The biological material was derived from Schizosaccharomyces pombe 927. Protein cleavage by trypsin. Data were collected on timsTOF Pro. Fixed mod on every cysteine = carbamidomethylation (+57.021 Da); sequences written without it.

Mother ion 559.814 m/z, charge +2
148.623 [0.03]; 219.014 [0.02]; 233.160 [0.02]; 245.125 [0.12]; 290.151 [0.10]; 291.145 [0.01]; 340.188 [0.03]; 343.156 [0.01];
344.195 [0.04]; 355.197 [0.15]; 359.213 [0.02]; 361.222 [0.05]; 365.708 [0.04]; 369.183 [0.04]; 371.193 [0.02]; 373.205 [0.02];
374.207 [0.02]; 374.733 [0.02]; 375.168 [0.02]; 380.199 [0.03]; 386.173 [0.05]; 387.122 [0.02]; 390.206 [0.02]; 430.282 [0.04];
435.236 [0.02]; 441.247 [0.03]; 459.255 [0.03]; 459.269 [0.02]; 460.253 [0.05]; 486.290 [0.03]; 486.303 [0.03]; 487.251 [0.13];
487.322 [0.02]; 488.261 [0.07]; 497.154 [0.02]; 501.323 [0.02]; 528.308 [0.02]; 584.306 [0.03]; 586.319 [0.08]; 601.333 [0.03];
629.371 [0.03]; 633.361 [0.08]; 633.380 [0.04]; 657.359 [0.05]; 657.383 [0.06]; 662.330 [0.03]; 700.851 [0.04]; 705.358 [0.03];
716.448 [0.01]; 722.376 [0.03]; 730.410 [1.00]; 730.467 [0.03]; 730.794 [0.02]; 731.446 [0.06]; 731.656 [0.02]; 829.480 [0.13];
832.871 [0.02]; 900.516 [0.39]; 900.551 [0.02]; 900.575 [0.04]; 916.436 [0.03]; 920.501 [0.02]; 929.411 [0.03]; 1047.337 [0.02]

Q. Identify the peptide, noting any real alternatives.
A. AFAVPFIEPK
Confidence in the match: secure
Could also be: nothing close

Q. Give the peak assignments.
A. {"290.151": "b3", "344.195": "internal VPF", "355.197": "y3-H2O", "365.708": "y6++", "373.205": "y3", "486.290": "y4", "487.251": "internal PFIE", "584.306": "internal PFIEP", "633.361": "y5", "730.410": "y6", "829.480": "y7", "900.516": "y8"}

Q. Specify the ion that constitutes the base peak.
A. The peak at m/z 730.410 is y6: the last 6 residues (PFIEPK), charge 1+.

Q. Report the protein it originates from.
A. Alpha-1,2-mannosyltransferase alg9 (alg9, Q9P7Q9), residues 541 to 550.

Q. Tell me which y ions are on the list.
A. y3, y4, y5, y6, y7 and y8.